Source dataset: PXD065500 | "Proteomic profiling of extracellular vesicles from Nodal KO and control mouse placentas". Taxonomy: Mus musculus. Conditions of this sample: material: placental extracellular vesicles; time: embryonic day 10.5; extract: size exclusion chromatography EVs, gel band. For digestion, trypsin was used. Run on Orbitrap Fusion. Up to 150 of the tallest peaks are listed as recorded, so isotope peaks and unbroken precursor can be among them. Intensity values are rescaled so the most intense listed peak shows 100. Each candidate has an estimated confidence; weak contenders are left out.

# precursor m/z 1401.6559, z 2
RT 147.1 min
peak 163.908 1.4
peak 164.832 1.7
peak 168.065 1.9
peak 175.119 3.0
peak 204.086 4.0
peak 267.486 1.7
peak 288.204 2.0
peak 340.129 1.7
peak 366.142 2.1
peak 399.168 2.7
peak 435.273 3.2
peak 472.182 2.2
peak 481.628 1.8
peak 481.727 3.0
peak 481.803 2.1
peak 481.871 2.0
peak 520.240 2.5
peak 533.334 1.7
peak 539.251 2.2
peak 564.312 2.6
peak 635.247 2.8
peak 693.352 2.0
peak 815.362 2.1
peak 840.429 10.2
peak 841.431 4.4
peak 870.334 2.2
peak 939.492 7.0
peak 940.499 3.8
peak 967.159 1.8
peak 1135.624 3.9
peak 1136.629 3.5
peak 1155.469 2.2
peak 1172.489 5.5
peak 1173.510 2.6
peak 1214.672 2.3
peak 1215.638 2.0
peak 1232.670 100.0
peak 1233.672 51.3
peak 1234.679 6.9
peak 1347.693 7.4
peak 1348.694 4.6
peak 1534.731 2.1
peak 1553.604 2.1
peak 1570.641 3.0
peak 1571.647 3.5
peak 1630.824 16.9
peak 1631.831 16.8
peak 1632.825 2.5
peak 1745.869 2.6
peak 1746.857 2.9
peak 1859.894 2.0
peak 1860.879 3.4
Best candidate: YSSSLYNQNDPWDPPVVFEEFLR
How sure: near certain
Molecular formula: C130H180N30O40; Mass error: -0.0 ppm; Intensity explained: 89%; Bond coverage: 14 of 22; Source protein: Diamine oxidase [copper-containing] (Aoc1, Q8JZQ5); Position in protein: 633-655; Protein's organism: Mus musculus; Measured neutral mass: 2801.297 Da
Peak identities: 175.119 y1 | 288.204 y2 | 435.273 y3 | 564.312 y4 | 693.352 y5 | 840.429 y6 | 939.492 y7 | 1135.624 y9 | 1232.670 y10 | 1347.693 y11 | 1630.824 y13 | 1745.869 y14 | 1859.894 y15 | 815.362 b7 | 1172.489 b10 | 1570.641 b13 | 1214.672 y10-H2O | 1215.638 y10-NH3 | 520.240 b5-H2O | 1155.469 b10-NH3 | 1553.604 b13-NH3 | 399.168 DPW internal | 472.182 NQND internal | 841.431 y6 13C | 940.499 y7 13C | 1136.629 y9 13C | 1173.510 b10 13C | 1233.672 y10 13C | 1234.679 y10 13C2 | 1348.694 y11 13C | 1571.647 b13 13C | 1631.831 y13 13C | 1632.825 y13 13C2 | 1746.857 y14 13C | 1860.879 y15 13C